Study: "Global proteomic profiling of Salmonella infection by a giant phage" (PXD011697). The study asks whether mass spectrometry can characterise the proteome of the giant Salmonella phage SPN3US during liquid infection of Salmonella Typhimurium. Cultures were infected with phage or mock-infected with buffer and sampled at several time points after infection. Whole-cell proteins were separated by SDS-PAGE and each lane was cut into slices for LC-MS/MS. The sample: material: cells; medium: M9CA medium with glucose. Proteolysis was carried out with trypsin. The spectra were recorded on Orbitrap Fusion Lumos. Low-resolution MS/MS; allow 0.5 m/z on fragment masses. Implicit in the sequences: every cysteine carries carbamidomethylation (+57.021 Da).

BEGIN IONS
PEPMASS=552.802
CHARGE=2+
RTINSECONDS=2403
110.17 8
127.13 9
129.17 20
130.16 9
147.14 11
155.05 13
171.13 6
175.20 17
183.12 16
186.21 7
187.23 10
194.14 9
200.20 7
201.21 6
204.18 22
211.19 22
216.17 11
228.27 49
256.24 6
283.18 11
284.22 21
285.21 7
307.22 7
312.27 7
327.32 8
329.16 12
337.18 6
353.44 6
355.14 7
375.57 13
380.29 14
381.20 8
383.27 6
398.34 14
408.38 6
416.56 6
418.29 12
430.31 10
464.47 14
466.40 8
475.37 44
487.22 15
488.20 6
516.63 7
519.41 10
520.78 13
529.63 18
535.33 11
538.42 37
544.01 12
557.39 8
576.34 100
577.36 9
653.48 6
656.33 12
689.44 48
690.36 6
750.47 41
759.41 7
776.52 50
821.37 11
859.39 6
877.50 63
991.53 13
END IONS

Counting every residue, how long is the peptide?
Peptide length = 11 residues.

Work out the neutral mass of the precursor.
Evaluating 2 × (m/z − 1.00728) gives 1103.589 Da.

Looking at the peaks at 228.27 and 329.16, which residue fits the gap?
With a residue mass of 101.05, threonine (T) matches the gap of 100.89.

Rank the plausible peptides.
LNTSLTGGSVR
ID confidence: secure, 99%

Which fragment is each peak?
y6+ (576.34); y9+ (877.50); y8+ (776.52); b2+ (228.27); y7+ (689.44); y5+ (475.37); b2-NH3+ (211.19); y1+ (175.20); b4-H2O+ (398.34); y10+ (991.53); parent-H2O++ (544.01); y4+ (418.29); b3+ (329.16); y6+ 13C (577.36); y8-NH3+ (759.41); a2+ (200.20); b3-NH3+ (312.27); y7+ 13C (690.36); y2-H2O+ (256.24)

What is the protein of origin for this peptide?
Uncharacterized protein (SPN3US_0222, G5DEW5), residues 80 to 90.